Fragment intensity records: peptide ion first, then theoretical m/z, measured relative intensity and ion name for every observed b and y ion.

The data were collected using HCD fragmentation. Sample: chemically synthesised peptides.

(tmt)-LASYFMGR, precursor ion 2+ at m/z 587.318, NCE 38
175.119	71	y1
232.140	16	y2
343.254	56	b1
363.181	10	y3
414.291	34	b2
501.323	54	b3
510.249	11	y4
664.387	100	b4
673.313	9	y5
760.345	28	y6
811.455	82	b5
831.382	67	y7
942.496	22	b6

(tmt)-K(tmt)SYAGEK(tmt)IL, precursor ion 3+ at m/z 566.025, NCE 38
132.102	7	y1
245.186	9	y2
294.218	39	b1(2+)
337.734	54	b2(2+)
419.265	100	b3(2+)
454.784	63	b4(2+)
483.295	22	b5(2+)
547.816	72	b6(2+)
587.428	15	b1
602.444	41	y3
674.460	9	b2
726.445	9	b7(2+)
731.486	13	y4
788.508	50	y5
837.523	7	b3
859.545	35	y6
908.561	7	b4
965.582	4	b5
1022.608	11	y7
1094.625	13	b6
1109.640	22	y8

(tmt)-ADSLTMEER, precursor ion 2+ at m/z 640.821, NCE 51
175.119	100	y1
301.207	23	b1
304.162	45	y2
416.234	99	b2
433.204	3	y3
503.266	87	b3
564.245	3	y4
616.350	33	b4
665.292	2	y5
717.398	11	b5
778.376	1	y6
865.408	5	y7

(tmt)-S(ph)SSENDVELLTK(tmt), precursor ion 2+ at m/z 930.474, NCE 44
376.276	100	y1
397.169	20	b1
477.323	81	y2
590.407	41	y3
703.492	26	y4
832.534	14	y5
929.345	11	b6
931.603	9	y6

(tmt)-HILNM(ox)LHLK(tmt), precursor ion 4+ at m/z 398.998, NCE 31
184.118	14	b1(2+)
240.660	4	b2(2+)
297.202	3	b3(2+)
313.713	24	y3(2+)
354.224	18	b4(2+)
367.229	100	b1
370.255	7	y4(2+)
376.276	49	y1
427.741	12	b5(2+)
443.773	4	y5(2+)
480.313	35	b2
489.360	54	y2
500.794	16	y6(2+)
557.336	12	y7(2+)
593.397	5	b3
613.878	1	y8(2+)
626.419	26	y3
707.440	3	b4
739.503	6	y4
854.476	2	b5
967.560	1	b6

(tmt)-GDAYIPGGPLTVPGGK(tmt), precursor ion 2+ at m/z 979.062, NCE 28
376.276	5	y1
402.219	13	b2
433.297	2	y2
473.256	5	b3
587.371	73	y4
604.864	7	y11(2+)
636.319	30	b4
661.406	3	y12(2+)
686.440	9	y5
749.403	100	b5
787.488	6	y6
846.456	2	b6
903.477	3	b7
960.499	8	b8
997.624	6	y8
1054.646	3	y9
1111.667	3	y10
1170.636	3	b10
1208.720	83	y11
1271.683	6	b11
1321.804	5	y12
1370.752	19	b12
1484.867	2	y13
1524.826	1	b14
1555.905	4	y14

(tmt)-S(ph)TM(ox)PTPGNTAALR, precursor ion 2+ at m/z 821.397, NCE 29
175.119	84	y1
288.203	13	y2
359.240	11	y3
397.169	51	b1
430.277	11	y4
498.216	8	b2
499.275	8	y10(2+)
531.325	7	y5
645.252	35	b3
645.368	5	y6
702.389	5	y7
799.442	84	y8
843.352	13	b5
997.543	100	y10
1144.578	7	y11
1245.626	7	y12
1467.675	6	b12

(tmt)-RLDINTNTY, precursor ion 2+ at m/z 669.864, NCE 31
182.081	14	y1
283.129	23	y2
364.237	3	b4(2+)
386.271	5	b1
397.172	2	y3
421.258	17	b5(2+)
471.782	21	b6(2+)
499.355	2	b2
528.804	100	b7(2+)
579.327	60	b8(2+)
614.382	35	b3
725.346	2	y6
727.466	10	b4
841.509	22	b5
942.557	14	b6
1056.600	36	b7
1157.648	5	b8

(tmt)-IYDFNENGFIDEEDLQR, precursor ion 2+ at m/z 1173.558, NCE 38
175.119	40	y1
303.178	8	y2
343.254	57	b1
416.262	85	y3
506.318	23	b2
531.289	20	y4
621.345	100	b3
660.331	15	y5
768.413	15	b4
789.374	65	y6
882.456	18	b5
904.401	9	y7
1011.498	12	b6
1017.485	5	y8
1125.541	7	b7
1182.563	7	b8
1221.575	34	y10
1329.631	4	b9
1335.618	6	y11
1557.742	2	b11
1725.771	5	y14
1840.798	1	y15

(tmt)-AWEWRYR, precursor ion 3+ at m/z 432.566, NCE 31
175.119	14	y1
247.645	1	y3(2+)
301.207	10	b1
338.182	10	y2
340.685	100	y4(2+)
479.758	8	b5(2+)
487.287	19	b2
494.283	1	y3
498.246	5	y6(2+)
616.329	43	b3
680.363	2	y4
802.409	2	b4